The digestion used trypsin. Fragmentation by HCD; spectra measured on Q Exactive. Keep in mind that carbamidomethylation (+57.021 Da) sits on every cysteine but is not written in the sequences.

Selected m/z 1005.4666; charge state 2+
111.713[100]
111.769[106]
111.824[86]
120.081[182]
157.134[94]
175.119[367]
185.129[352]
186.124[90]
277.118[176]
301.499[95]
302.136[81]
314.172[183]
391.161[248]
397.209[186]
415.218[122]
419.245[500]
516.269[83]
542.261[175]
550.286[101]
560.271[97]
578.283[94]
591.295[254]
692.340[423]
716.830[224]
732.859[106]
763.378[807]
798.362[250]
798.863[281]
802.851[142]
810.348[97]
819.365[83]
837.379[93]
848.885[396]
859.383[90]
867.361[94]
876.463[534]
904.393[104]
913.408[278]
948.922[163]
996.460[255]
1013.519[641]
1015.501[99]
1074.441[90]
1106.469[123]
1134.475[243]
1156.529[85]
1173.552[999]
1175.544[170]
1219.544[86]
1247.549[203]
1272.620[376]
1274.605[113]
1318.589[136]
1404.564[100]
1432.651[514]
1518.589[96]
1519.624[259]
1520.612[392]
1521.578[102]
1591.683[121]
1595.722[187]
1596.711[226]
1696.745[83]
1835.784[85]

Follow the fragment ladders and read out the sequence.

Converting the precursor at m/z 1005.4666 (2+) to neutral mass gives 2008.919 Da.

y series (read from the C-terminus; start 19.018, water plus a proton):
y1 175.119: +156.101 = R
y3 419.245: +244.126 = perhaps F + P, or L/I + M (order unknown)
y5 591.295: +172.050 = perhaps D + G (order unknown)
y6 692.340: +101.045 = T
y7 763.378: +71.038 = A
y8 876.463: +113.085 = L/I
y9 1013.519: +137.056 = H
y10 1173.552: +160.033 = C(+57.02)
y11 1272.620: +99.068 = V
y12 1432.651: +160.031 = C(+57.02)
y13 1595.722: +163.071 = Y
MH+ - last y ion: 414.20 = a gap that this step does not resolve

Reading the b ions from the N-terminus, with a proton (1.007) as the start:
b2 185.129: +184.122 = perhaps A + L/I (order unknown)
b3 314.172: +129.043 = E
b4 415.218: +101.046 = T
b5 578.283: +163.065 = Y
b7 837.379: +259.096 = perhaps C(+57.02) + V, or M + Q (order unknown)
b9 1134.475: +297.096 = perhaps C(+57.02) + H (order unknown)
b10 1247.549: +113.074 = L/I
b11 1318.589: +71.040 = A
b? 1591.683: +273.094 = perhaps S + W (order unknown)
What is left from the last b ion to MH+ less water: 400.23 = a gap that this step does not resolve

Putting the steps together: (184.122 Da)ETYCVCHLAT(172.050 Da)(244.126 Da)R. This is not a full sequence. L is written for L/I.

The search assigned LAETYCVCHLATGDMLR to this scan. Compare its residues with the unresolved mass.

LA weighs 184.121, for the gap of 184.122.
GD weighs 172.048, for the gap of 172.050.
ML weighs 244.125, for the gap of 244.126.
Total: 2008.917 Da calculated, 2008.919 Da from the precursor.

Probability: 99%
Peak identities:
a2 157.134
y1 175.119
b2 185.129
int(AET) 302.136
b3 314.172
b4-H2O 397.209
b4 415.218
y3 419.245
a5 550.286
b5-H2O 560.271
b5 578.283
y5 591.295
y6 692.340
y12²⁺ 716.830
y7 763.378
y13²⁺ 798.362
y13²⁺ M+1 798.863
b7-H2O 819.365
b7 837.379
y14²⁺ 848.885
y8 876.463
y15-H2O²⁺ 904.393
y15²⁺ 913.408
y16²⁺ 948.922
precursor-H2O²⁺ 996.460
y9 1013.519
b9 1134.475
y10-NH3 1156.529
y10 1173.552
b10 1247.549
y11 1272.620
b11 1318.589
y12 1432.651
b14 1591.683
y13 1595.722
y14 1696.745